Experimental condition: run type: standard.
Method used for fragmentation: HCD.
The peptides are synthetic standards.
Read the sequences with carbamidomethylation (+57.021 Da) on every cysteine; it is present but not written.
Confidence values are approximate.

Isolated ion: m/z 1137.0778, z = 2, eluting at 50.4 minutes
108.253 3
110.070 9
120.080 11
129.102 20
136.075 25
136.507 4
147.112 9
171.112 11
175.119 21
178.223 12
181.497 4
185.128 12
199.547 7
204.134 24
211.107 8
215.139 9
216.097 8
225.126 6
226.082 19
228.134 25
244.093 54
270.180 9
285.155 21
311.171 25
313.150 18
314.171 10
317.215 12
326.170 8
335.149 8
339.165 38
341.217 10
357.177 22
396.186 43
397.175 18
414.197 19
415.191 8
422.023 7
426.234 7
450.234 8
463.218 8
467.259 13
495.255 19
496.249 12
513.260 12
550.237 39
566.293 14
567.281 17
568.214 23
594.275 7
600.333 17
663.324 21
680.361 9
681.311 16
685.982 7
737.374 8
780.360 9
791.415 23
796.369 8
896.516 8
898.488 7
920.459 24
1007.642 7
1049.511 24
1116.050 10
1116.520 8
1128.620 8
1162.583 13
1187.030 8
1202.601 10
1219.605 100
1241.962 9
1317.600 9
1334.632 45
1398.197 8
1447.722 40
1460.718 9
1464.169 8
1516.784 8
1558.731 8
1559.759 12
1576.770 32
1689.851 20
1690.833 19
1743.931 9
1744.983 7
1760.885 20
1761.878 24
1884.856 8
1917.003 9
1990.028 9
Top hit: ENLGVALEIDGLEEKLSQCR (prob. 99%)
Modifications: only the fixed ones | Elemental formula: C95H161N27O35S | Calculated mass: 2272.1369 Da | Backbone bonds with an ion: 17 of 19
Interpreted peaks:
- y10, 1219.605
- b2, 244.093
- y11, 1334.632
- b4-H2O, 396.186
- y12, 1447.722
- y4, 550.237
- b3-H2O, 339.165
- y13, 1576.770
- int NL, 228.134
- y8, 1049.511
- y15 isotope, 1761.878
- y7, 920.459
- y6, 791.415
- b3, 357.177
- int NLG, 285.155
- y1, 175.119
- y5, 663.324
- y15, 1760.885
- y14, 1689.851
- b2-H2O, 226.082
- b5-H2O, 495.255
- b4, 414.197
- b4-NH3, 397.175
- b6-NH3, 567.281
- b6-H2O, 566.293
- y9, 1162.583
- b5, 513.260
- b5-NH3, 496.249
- int AL, 185.128
- y13-NH3, 1559.759
- int LG, 171.112
- int LGVA, 341.217
- y10-NH3, 1202.601
- int ALE, 314.171
- y13-NH3++, 780.360
- y11-NH3, 1317.600
- b7-NH3, 680.361
- y17, 1917.003
- int LGV, 270.180
- a2, 216.097
- y13-H2O, 1558.731
- y2, 335.149